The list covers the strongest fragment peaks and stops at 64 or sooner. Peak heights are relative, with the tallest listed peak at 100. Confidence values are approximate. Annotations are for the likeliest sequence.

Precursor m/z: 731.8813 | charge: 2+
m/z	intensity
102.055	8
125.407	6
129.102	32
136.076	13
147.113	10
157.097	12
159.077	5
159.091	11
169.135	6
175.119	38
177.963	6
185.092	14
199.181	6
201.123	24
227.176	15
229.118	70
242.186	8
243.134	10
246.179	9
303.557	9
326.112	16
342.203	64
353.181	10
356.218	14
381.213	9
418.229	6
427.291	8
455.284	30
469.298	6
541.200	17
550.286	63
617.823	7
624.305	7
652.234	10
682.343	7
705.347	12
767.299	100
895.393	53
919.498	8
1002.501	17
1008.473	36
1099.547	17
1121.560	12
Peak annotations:
175.119  y1 +R
326.112  y2 +C[+47.9847]
541.200  y4 +SQ
767.299  y6 +PE
895.393  y7 +K
1008.473  y8 +L
1121.560  y9 +L
617.823  y10++ +L
682.343  y11++ +E
229.118  b2 +VE
342.203  b3 +L
455.284  b4 +L
652.234  y5-H2O
201.123  a2
427.291  a4
199.181  LL-CO internal
227.176  LL internal
242.186  LK internal
243.134  EL internal
356.218  ELL internal
469.298  ELLL internal
102.055  immonium E
Possible identities:
- VELLLKPESQC[+47.9847]R: 90%
Chemical formula: C61H107N17O22S; Calculated mass: 1461.7497 Da; Error: -1.1 ppm; Matched intensity: 67%; Bonds covered: 9 of 11; Neutral mass: 1461.748 Da; Residues the ladder does not order: P7-E8, S9-Q10

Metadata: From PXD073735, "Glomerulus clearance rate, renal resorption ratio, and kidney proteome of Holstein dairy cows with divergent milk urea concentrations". This sample is of Bos taurus origin. The sample: strain: German Holstein; material: kidney cortex and medulla; medium: total mixed ration, 15% crude protein. Proteins were cut into peptides with trypsin. MS instrument: Q Exactive HF.